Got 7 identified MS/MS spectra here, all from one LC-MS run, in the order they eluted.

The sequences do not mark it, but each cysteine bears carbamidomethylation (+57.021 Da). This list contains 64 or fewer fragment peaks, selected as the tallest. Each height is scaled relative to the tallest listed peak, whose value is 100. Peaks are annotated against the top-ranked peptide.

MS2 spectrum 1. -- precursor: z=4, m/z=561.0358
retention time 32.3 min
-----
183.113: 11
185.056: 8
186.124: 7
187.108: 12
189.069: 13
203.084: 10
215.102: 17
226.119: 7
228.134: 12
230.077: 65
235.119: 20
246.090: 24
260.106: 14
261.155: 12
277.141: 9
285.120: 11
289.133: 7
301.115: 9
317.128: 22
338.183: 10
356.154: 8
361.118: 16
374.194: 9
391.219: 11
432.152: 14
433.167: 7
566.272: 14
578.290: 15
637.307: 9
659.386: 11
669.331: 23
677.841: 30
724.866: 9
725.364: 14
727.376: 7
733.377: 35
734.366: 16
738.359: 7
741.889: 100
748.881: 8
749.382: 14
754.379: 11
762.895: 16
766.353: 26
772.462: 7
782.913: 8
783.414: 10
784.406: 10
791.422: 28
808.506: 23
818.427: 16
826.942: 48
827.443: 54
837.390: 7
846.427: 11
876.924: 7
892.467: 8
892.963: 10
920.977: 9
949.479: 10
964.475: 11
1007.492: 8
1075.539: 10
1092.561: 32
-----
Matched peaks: 261.155 [y2 +NK], 578.290 [y5 +PGY], 725.364 [y6 +F], 1092.561 [y9 +PNR], 741.889 [y12 2+ +PHR], 791.422 [y13 2+ +V], 826.942 [y14 2+ +A], 892.467 [y15 2+ +M], 920.977 [y16 2+ +G], 949.479 [y17 2+ +G], 228.134 [b3 +GAV], 1075.539 [y9-NH3], 733.377 [y12-NH3 2+], 782.913 [y13-NH3 2+], 818.427 [y14-NH3 2+], 837.390 [b10-H2O], 566.272 [b12-NH3 2+], 749.382 [b15-H2O 2+], 230.077 [int DGG], 246.090 [int GGM], 260.106 [int GMA], 317.128 [int GGMA], 361.118 [int DGGM], 391.219 [int PHR], 783.414 [y13-NH3 2+ isotope], 827.443 [y14 2+ isotope], 892.963 [y15 2+ isotope]
Putative peptide: GAVDGGMAVPHRPNRFPGYNK picked at isotope +1
Estimated probability: 0.99
Theoretical neutral mass: 2239.1069 Da
Bonds covered: 11 of 20
Organism: Leishmania mexicana

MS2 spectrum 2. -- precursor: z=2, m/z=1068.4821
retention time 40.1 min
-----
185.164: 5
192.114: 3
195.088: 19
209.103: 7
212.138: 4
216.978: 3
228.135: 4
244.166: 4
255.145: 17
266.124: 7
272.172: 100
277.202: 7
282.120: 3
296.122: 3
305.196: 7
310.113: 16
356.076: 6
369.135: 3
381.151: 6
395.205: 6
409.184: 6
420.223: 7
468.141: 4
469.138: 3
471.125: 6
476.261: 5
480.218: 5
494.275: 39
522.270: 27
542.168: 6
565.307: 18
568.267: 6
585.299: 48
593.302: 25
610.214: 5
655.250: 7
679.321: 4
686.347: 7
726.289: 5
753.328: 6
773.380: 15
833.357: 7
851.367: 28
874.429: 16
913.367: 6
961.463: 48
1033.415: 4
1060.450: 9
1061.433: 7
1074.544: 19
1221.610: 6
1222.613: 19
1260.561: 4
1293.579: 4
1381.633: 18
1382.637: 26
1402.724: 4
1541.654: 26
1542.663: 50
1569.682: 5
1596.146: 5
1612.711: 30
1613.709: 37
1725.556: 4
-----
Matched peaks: 272.172 [y2 +PR], 585.299 [y5 +PSE], 686.347 [y6 +T], 773.380 [y7 +S], 874.429 [y8 +T], 961.463 [y9 +S], 1074.544 [y10 +I], 1221.610 [y11 +F], 1381.633 [y12 +C], 1541.654 [y13 +C], 1612.711 [y14 +A], 522.270 [b5], 593.302 [b6 +A], 753.328 [b7 +C], 913.367 [b8 +C], 1260.561 [b11 +FIS], 255.145 [y2-NH3], 568.267 [y5-NH3], 185.164 [a2], 494.275 [a5], 565.307 [a6], 195.088 [int GH], 209.103 [int HA], 266.124 [int GHA], 310.113 [int DGH], 369.135 [int HAC], 381.151 [int DGHA], 468.141 [int CCF], 1222.613 [y11 isotope], 1382.637 [y12 isotope], 1542.663 [y13 isotope], 1613.709 [y14 isotope]
Putative peptide: VLDGHACCFISTSTPSEPR picked at isotope +2
Estimated probability: 0.90
Theoretical neutral mass: 2132.9619 Da
Bonds covered: 11 of 18
Organism: Leishmania mexicana

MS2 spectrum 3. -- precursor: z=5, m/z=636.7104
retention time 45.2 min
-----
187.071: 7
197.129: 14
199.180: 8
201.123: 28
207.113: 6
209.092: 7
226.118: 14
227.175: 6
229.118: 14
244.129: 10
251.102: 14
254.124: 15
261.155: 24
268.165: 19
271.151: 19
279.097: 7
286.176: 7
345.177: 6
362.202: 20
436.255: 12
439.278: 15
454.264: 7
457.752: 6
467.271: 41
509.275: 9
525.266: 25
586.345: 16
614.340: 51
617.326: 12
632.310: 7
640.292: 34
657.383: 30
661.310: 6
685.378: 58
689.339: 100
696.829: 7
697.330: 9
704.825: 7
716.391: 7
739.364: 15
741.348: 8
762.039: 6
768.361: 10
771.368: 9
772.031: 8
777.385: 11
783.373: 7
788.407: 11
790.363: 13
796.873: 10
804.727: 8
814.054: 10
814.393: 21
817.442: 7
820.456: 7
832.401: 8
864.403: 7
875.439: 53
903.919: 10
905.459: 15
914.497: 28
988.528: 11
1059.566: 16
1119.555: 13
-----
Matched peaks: 261.155 [y2 +NK], 362.202 [y3 +T], 525.266 [y4 +Y], 640.292 [y5 +D], 739.364 [y6 +V], 271.151 [b2 +NR], 467.271 [b4 +PV], 614.340 [b5 +F], 685.378 [b6 +A], 905.459 [b8 +YG], 1119.555 [b10 +VD], 696.829 [b13 2+ +TGD], 832.401 [b15 2+ +RD], 771.368 [b20 3+], 814.054 [b21 3+ +Q], 244.129 [y2-NH3], 345.177 [y3-NH3], 254.124 [b2-NH3], 439.278 [a4], 586.345 [a5], 657.383 [a6], 697.330 [b13 2+ isotope], 814.393 [b21 3+ isotope]
Putative peptide: NRPVFAYGVDTGDRDDRTIYQVDYTNK picked at isotope +1
Estimated probability: 0.98
Theoretical neutral mass: 3177.5116 Da
Bonds covered: 14 of 26
Organism: Leishmania mexicana

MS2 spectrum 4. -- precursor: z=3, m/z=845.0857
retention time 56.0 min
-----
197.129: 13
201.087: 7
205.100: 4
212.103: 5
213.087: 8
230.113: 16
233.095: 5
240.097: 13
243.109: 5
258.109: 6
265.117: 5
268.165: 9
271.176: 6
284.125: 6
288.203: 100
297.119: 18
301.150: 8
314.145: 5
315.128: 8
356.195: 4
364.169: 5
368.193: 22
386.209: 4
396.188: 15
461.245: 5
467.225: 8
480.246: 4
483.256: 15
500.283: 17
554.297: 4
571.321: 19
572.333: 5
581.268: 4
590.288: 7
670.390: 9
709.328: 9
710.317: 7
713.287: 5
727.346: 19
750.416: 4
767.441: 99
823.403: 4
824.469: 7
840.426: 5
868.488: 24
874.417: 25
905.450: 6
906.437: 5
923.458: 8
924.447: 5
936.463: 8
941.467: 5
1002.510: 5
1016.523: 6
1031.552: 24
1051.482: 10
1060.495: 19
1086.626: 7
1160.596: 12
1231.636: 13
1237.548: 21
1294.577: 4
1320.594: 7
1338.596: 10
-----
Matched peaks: 288.203 [y2 +IR], 500.283 [y4 +PD], 571.321 [y5 +A], 670.390 [y6 +V], 767.441 [y7 +P], 868.488 [y8 +T], 1031.552 [y9 +Y], 1160.596 [y10 +E], 1231.636 [y11 +A], 258.109 [b2 +EQ], 315.128 [b3 +G], 840.426 [b8], 941.467 [b9 +T], 271.176 [y2-NH3], 483.256 [y4-NH3], 554.297 [y5-NH3], 750.416 [y7-NH3], 240.097 [b2-H2O], 297.119 [b3-H2O], 396.188 [b4-H2O], 467.225 [b5-H2O], 581.268 [b6-H2O], 709.328 [b7-H2O], 710.317 [b7-NH3], 823.403 [b8-NH3], 923.458 [b9-H2O], 924.447 [b9-NH3], 230.113 [a2], 197.129 [int PV], 201.087 [int AE], 205.100 [int TM-CO], 213.087 [int PD], 233.095 [int TM], 243.109 [int NQ], 265.117 [int YT], 268.165 [int PVA], 284.125 [int APD], 301.150 [int TQA], 314.145 [int ANQ], 356.195 [int NQL], 480.246 [int PVAPD]
Putative peptide: EQGVANQLTMTQAEYTPVAPDIR picked at isotope +1
Estimated probability: 0.98
Theoretical neutral mass: 2531.2326 Da
Bonds covered: 13 of 22
Organism: Leishmania mexicana

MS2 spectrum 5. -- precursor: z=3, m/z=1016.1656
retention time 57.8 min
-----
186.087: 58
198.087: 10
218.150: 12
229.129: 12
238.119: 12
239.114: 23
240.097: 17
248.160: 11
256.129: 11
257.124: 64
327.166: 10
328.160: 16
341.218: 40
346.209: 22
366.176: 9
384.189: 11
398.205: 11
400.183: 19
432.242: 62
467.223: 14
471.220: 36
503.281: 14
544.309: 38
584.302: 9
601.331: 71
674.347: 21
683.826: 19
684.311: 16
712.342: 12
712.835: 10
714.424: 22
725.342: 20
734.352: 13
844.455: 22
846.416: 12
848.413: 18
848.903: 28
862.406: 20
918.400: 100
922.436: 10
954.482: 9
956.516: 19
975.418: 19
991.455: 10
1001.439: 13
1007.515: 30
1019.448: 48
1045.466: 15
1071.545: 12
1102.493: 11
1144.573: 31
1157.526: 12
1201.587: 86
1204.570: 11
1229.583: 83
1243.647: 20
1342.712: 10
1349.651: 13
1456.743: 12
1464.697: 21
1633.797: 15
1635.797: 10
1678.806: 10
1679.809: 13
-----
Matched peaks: 218.150 [y2 +AK], 346.209 [y4 +GA], 544.309 [y6 +PT], 601.331 [y7 +G], 956.516 [y10 +NQL], 1071.545 [y11 +D], 1349.651 [y13 +FM], 1678.806 [y16 +TID], 918.400 [b8], 1019.448 [b9 +T], 1229.583 [b11 +PI], 683.826 [b12 2+ +H], 734.352 [b13 2+ +T], 848.413 [b15 2+ +ID], 584.302 [y7-NH3], 1001.439 [b9-H2O], 725.342 [b13-H2O 2+], 991.455 [a9], 1201.587 [a11], 238.119 [int GPT-H2O], 256.129 [int GPT], 327.166 [int PTGA], 398.205 [int PTGAA], 467.223 [int HTID], 471.220 [int DNQL], 1679.809 [y16 isotope]
Putative peptide: ALMDRESDTPIHTIDFMDNQLGPTGAAK picked at isotope +2
Estimated probability: 0.90
Theoretical neutral mass: 3043.4379 Da
Bonds covered: 12 of 27
Organism: Leishmania mexicana

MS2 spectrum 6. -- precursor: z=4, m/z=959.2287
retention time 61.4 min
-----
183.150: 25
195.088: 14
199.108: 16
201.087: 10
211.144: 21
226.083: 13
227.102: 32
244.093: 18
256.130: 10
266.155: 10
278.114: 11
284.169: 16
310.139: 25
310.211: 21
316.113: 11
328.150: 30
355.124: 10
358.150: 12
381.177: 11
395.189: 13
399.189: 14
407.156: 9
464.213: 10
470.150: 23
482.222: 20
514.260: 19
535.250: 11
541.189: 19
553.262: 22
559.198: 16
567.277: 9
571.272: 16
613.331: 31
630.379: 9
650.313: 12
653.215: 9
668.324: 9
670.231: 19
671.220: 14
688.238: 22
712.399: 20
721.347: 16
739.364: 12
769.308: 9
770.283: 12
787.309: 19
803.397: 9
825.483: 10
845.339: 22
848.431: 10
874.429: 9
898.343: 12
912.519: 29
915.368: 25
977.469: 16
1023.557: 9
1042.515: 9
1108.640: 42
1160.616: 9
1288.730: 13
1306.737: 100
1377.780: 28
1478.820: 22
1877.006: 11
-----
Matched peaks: 284.169 [y2 +HK], 514.260 [y4 +TE], 613.331 [y5 +V], 712.399 [y6 +V], 825.483 [y7 +L], 912.519 [y8 +S], 1108.640 [y10 +PV], 1306.737 [y12 +PT], 1377.780 [y13 +A], 1478.820 [y14 +T], 1877.006 [y18], 244.093 [b2 +EN], 559.198 [b5 +EDA], 688.238 [b6 +E], 787.309 [b7 +V], 915.368 [b8 +Q], 1288.730 [y12-H2O], 226.083 [b2-H2O], 355.124 [b3-H2O], 470.150 [b4-H2O], 541.189 [b5-H2O], 670.231 [b6-H2O], 671.220 [b6-NH3], 769.308 [b7-H2O], 770.283 [b7-NH3], 898.343 [b8-NH3], 183.150 [int PL-CO], 199.108 [int PT], 201.087 [int AE], 211.144 [int PL], 227.102 [int PE], 256.130 [int SAP], 278.114 [int YGG], 310.139 [int PET-H2O], 310.211 [int PLV], 316.113 [int EDA], 328.150 [int PET], 399.189 [int APET], 407.156 [int YGGE], 567.277 [int PAPETA], 571.272 [int PETATA]
Putative peptide: ENEDAEVQPLVYGGESAPAPETATAPTPVSLVVTEHK picked at isotope +1
Estimated probability: 0.90
Theoretical neutral mass: 3831.8691 Da
Bonds covered: 16 of 36
Organism: Leishmania mexicana

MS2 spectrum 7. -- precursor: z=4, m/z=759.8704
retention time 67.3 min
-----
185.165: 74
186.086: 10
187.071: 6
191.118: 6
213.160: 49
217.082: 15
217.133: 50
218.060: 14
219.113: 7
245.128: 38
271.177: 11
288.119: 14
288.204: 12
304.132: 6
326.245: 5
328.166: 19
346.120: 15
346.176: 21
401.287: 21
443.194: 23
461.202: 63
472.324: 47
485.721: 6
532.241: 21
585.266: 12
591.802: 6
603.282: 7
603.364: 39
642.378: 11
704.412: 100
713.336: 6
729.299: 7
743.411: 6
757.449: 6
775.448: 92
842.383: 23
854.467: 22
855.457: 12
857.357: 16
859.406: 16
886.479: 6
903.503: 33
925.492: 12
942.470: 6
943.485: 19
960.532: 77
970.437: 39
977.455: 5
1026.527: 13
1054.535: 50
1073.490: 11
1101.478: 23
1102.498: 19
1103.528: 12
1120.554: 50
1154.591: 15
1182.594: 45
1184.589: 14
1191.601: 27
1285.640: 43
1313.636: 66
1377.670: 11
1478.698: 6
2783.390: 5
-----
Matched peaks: 288.204 [y2 +LR], 401.287 [y3 +L], 472.324 [y4 +A], 603.364 [y5 +M], 704.412 [y6 +T], 775.448 [y7 +A], 903.503 [y8 +Q], 960.532 [y9 +G], 1120.554 [y10 +C], 1191.601 [y11 +A], 1377.670 [y13 +DA], 1478.698 [y14 +T], 213.160 [b2 +LV], 326.245 [b3 +L], 642.378 [b5 +CR], 854.467 [b7 +PD], 925.492 [b8 +A], 1054.535 [b9 +E], 1182.594 [b10 +Q], 591.802 [b10 2+], 1313.636 [b11 +M], 271.177 [y2-NH3], 757.449 [y7-H2O], 886.479 [y8-NH3], 1103.528 [y10-NH3], 185.165 [a2], 1285.640 [a11], 186.086 [int GQ], 187.071 [int DA], 217.082 [int TD], 217.133 [int PF-CO], 218.060 [int CG], 245.128 [int PF], 288.119 [int TDA], 304.132 [int ATM], 328.166 [int PFT-H2O], 346.120 [int CGQ], 346.176 [int PFT], 461.202 [int PFTD], 532.241 [int PFTDA], 603.282 [int PFTDAA]
Putative peptide: LVLCRPDAEQMPFTDAACGQATMALLR picked at isotope +1
Estimated probability: 0.99
Theoretical neutral mass: 3034.4497 Da
Bonds covered: 20 of 26
Organism: Leishmania mexicana

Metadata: organism=Leishmania mexicana MHOM/GT/2001/U1103. Sample conditions: strain: MHOM/GT/2001/U1103 Cas9 T7; material: flagellar skeletons (axonemes) of promastigotes; genotype: parental (Cas9 T7); extract: detergent- and salt-insoluble flagellar skeleton fraction. The proteins were cleaved with trypsin. MS instrument: Q Exactive | fragmentation: HCD.